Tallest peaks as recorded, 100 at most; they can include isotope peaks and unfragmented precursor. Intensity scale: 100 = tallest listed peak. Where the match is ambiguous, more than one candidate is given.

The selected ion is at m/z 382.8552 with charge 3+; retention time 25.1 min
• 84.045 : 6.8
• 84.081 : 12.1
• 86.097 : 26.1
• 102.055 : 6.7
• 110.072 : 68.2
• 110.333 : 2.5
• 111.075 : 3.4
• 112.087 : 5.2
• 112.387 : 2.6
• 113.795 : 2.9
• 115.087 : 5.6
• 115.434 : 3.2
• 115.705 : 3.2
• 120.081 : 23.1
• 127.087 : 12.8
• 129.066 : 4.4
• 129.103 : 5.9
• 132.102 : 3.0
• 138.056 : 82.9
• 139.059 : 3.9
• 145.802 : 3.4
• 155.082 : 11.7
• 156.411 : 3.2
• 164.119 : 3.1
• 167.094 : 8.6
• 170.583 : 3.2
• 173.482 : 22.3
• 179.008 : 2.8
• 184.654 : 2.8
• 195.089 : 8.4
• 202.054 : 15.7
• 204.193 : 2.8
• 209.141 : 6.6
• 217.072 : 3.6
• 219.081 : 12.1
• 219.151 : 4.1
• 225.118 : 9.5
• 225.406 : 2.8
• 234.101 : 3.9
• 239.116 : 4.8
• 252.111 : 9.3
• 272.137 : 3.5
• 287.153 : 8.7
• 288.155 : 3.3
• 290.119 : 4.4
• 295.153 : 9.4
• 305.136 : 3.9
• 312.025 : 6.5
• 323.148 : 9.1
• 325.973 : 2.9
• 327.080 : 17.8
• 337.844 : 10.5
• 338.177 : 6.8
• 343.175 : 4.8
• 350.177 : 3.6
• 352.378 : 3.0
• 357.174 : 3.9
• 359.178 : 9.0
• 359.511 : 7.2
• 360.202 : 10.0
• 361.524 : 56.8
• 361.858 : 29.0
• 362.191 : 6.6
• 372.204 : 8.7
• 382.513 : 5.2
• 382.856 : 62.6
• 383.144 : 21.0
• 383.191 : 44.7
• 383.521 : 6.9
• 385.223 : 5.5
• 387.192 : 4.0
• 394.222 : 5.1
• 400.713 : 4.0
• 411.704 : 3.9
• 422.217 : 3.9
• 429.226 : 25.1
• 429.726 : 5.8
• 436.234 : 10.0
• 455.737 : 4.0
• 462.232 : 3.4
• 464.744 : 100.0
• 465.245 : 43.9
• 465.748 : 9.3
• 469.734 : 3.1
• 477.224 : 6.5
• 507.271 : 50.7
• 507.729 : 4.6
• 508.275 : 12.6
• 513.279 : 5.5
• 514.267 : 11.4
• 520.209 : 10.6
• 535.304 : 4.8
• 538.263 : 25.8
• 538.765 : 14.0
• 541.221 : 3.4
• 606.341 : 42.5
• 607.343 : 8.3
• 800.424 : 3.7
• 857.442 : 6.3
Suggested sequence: AM(+15.99)AGGHVFRNA - near certain
Modified residues: oxidation on M2; Theoretical neutral mass: 1145.5400 Da; Mass error: +3.3 ppm; Backbone bonds with an ion: 8 of 10; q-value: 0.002; Source protein: Headcase protein homolog (HECA, Q9UBI9); Observed mass: 1145.544 Da; Residues whose order the peaks leave open: R9-A11
What each peak is: y3 360.202, y4 507.271, y5 606.341, y6++ 372.204, y7 800.424, y7++ 400.713, y8 857.442, y8++ 429.226, y9++ 464.744, y10++ 538.263, y10+++ 359.178, b2 219.081, b3 290.119, b6 541.221, y3-NH3 343.175, b2-CH4SO 155.082, b6-CH4SO 477.224, precursor-CH4SO+++ 361.524, precursor+++ 382.856, internal-AG 129.066, internal-GH-CO 167.094, internal-GH 195.089, internal-GGH 252.111, internal-AGGH 323.148, immonium H 110.072, immonium R-NH3 112.087, immonium F 120.081, immonium H iso1 111.075, y10+++ iso1 359.511, precursor-CH4SO+++ iso1 361.858, precursor-CH4SO+++ iso2 362.191, precursor+++ iso1 383.191, precursor+++ iso2 383.521, y8++ iso1 429.726, y9++ iso1 465.245, y9++ iso2 465.748, y4 iso1 508.275, y10++ iso1 538.765, y5 iso1 607.343

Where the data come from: Biological source: Homo sapiens. Sample details: run type: fraction series; strain: SK-N-MC expressing HLA-A*02:01; material: cells; health: Ewing sarcoma; treatment: interferon gamma; dose: 100 IU/mL; time: 24 h; extract: HLA class I peptides (bb7.2 immunoprecipitation); fraction: 3. Was there a digestion step? No, the peptides were measured without protease treatment. Run on Orbitrap Fusion, fragmented with HCD.